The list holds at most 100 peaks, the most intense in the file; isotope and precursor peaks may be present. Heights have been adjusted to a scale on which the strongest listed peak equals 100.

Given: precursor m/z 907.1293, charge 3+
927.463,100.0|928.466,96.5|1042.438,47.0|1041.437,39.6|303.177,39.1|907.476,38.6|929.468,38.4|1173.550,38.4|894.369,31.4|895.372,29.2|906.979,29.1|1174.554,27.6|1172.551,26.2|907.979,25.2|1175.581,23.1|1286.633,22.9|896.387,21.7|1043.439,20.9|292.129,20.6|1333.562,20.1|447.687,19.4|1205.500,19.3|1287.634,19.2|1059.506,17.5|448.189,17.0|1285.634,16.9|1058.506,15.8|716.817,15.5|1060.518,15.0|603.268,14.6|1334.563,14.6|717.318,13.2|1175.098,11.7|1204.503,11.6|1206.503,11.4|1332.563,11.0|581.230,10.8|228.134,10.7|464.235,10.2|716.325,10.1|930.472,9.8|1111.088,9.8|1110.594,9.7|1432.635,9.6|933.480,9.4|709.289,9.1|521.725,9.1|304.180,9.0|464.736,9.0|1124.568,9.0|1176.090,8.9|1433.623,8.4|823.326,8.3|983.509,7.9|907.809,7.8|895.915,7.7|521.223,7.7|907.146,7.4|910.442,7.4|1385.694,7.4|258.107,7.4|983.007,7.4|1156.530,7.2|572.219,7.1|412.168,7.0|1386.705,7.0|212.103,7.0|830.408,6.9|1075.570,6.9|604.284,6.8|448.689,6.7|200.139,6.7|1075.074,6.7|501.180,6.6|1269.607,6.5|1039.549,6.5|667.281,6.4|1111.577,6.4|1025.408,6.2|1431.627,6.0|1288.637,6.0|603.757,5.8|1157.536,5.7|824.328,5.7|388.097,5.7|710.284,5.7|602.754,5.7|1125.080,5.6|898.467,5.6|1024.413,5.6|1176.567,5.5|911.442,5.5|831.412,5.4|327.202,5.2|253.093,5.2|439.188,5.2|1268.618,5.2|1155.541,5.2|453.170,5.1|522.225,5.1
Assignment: AGELTEDEVERVITIMQNPRQYK
Confidence: very likely
Competing matches: none
Mods: none
Calculated monoisotopic mass: 2718.3647 Da
Intensity explained: 3%
Cleavages seen: 4 of 22
Precursor neutral mass: 2718.366 Da
Residues whose order the peaks leave open: A1-E3, E6-M16, Q17-K23
Peak identities: 933.480 is y(7)+, 1124.568 is y(18)++, 1175.098 is y(19)++, 258.107 is b(3)+

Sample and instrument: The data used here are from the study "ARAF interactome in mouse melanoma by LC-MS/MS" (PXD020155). organism=Mus musculus. Experimental condition: strain: NRAS-mutated mouse melanoma cells; material: cultured melanoma cells; medium: HAM F-12 with 10% fetal bovine serum; extract: anti-ARAF immunoprecipitation, on-bead tryptic digest. The protease here was trypsin. Peptides were fragmented with HCD and the spectra were recorded on Q Exactive HF-X.